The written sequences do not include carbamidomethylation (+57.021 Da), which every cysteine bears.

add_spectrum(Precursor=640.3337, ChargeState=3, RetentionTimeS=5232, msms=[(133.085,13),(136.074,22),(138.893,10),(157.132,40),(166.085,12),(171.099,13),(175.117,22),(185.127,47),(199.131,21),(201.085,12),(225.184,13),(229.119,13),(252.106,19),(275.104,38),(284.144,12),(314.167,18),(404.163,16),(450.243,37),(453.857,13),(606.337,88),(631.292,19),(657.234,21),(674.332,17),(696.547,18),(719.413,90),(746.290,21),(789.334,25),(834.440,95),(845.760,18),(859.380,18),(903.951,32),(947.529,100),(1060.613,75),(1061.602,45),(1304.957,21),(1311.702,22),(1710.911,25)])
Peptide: IAEYMNHLIDIGVAGFR
Certainty: 99%
Modified residues: none; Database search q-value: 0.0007; Measured neutral mass: 1917.979 Da; Stretches of unproven order: I1-A2, Y4-M5, N6-H7, G12-V13, A14-F16
Ions assigned: {"136.074": "imm(Y)", "157.132": "a2", "175.117": "y1", "185.127": "b2", "201.085": "internal AE", "252.106": "internal NH", "314.167": "b3", "450.243": "y4", "606.337": "y6", "719.413": "y7", "834.440": "y8", "859.380": "b7", "947.529": "y9", "1060.613": "y10", "1311.702": "y12"}

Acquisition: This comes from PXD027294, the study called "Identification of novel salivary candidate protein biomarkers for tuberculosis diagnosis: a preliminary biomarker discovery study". The sample derives from Homo sapiens. Conditions of this sample: material: saliva. Cleaved with trypsin. Instrument: Q Exactive, HCD.